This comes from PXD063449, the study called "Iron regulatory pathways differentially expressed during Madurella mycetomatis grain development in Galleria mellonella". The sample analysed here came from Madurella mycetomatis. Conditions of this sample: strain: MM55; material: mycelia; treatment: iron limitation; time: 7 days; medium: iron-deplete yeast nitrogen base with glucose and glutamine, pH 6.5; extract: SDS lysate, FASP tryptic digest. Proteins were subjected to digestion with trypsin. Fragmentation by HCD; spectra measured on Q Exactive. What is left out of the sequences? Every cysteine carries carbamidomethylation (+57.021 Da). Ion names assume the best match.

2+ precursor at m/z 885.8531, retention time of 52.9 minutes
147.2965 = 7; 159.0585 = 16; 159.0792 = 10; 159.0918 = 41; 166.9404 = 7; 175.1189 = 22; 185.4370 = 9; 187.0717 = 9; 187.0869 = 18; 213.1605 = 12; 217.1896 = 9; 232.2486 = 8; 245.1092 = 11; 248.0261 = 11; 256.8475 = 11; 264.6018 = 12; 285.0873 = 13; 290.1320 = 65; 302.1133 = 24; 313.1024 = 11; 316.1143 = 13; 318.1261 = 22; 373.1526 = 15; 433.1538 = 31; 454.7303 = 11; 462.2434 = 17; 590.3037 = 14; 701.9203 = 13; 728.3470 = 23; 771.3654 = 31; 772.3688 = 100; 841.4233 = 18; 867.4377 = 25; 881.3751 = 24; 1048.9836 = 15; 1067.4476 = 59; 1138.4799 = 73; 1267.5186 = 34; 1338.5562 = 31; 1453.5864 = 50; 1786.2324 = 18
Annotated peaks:
y1 175.12
y3 462.24
y4 590.30
y6 881.38
y8 1067.45
y9 1138.48
y10 1267.52
y11 1338.56
y12 1453.59
b2 318.13
b3 433.15
a2 290.13
internal DA 187.07
internal WD 302.11
internal DAE 316.11
internal WDA 373.15
imm(W) 159.09
Candidate sequences:
- MWDAEAGECMQTWR | 99%
Mods: only the fixed ones | Error: -2.5 ppm | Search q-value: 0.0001 | Order not fixed by the main ion series: M1-W2, G7-E8, C9-M10, T12-W13